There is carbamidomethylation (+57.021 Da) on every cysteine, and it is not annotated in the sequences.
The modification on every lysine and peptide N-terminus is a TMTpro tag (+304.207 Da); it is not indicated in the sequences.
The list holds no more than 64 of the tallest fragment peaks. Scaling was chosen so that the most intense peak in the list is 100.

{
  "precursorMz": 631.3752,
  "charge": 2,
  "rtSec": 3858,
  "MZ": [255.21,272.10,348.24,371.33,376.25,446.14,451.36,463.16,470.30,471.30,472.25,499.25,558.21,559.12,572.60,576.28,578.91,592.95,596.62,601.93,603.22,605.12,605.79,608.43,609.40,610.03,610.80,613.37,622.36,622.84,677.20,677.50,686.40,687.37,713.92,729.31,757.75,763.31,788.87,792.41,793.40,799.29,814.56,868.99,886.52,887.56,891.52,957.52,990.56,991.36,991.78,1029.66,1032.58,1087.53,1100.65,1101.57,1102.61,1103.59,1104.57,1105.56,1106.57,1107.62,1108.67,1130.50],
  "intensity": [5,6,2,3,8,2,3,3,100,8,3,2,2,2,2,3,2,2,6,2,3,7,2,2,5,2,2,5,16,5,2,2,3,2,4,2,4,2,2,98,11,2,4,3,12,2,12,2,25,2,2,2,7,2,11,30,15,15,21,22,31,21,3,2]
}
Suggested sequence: ASLTDVVPR (prob. 99%)
Elemental formula: C49[13C]7H97N13[15N]2O17; Monoisotopic mass: 1260.7362 Da; Precursor mass error: -0.3 ppm; Cleavages seen: 8 of 8; Protein: non-specific serine/threonine protein kinase (KY5_4862, A0A291QDJ8); Residues: 446-454; Protein's organism: Streptomyces formicae; Residues the ladder does not order: none
Fragment assignments:
- 255.21: y2-NH3
- 272.10: y2
- 348.24: a1
- 371.33: y3
- 376.25: b1
- 463.16: b2
- 470.30: y4
- 471.30: y4 isotope
- 576.28: b3
- 622.36: precursor-H2O^2
- 677.50: b4
- 686.40: y6
- 792.41: b5
- 793.40: b5 isotope
- 886.52: y8
- 887.56: y8 isotope
- 891.52: b6
- 990.56: b7
- 1087.53: b8

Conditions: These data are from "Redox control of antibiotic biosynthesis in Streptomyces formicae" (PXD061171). The origin of the sample is Streptomyces formicae. Conditions of this sample: material: whole-cell biomass; medium: SFM agar; time: 5 days growth. The digestion used trypsin. MS2 spectra: CID, acquired on Orbitrap Eclipse. The fragment scans are low resolution (about ±0.5 m/z).